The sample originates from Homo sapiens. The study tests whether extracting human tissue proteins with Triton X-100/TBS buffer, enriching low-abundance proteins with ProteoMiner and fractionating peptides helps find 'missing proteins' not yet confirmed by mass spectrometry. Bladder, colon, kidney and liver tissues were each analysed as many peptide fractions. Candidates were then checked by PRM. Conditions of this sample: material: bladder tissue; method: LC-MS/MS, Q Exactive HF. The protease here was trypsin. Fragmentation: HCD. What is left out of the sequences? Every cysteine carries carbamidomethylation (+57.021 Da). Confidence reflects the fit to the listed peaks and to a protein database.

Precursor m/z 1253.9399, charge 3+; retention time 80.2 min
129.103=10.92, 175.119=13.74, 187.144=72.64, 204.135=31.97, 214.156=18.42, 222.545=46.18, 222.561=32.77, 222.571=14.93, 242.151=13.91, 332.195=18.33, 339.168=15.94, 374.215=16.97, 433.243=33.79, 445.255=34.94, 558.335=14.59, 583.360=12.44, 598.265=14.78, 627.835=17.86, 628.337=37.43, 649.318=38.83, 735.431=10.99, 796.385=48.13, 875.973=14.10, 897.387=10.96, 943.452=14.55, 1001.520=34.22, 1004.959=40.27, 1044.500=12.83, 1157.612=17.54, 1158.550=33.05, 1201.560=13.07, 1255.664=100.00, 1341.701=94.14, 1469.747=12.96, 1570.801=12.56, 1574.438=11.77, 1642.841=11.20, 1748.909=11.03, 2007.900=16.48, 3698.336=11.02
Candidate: QLNMQGTAQEKEESDVDLTATQSPGVQEWLAQAR with an M+1 precursor
How sure: 90%
PTMs: none
Elemental formula: C157H252N46O59S
Monoisotopic mass: 3757.7853 Da
Intensity explained: 35%
Bond coverage: 11 of 33
Organism: Homo sapiens
Peak assignments:
y1	175.119
y3	374.215
y4	445.255
y5	558.335
y8	1001.520
y10	1157.612
y11 2+	627.835
y12	1341.701
y13	1469.747
y14	1570.801
b2	242.151
b3-NH3	339.168
b5-NH3	598.265
a2	214.156
y11 2+ 13C	628.337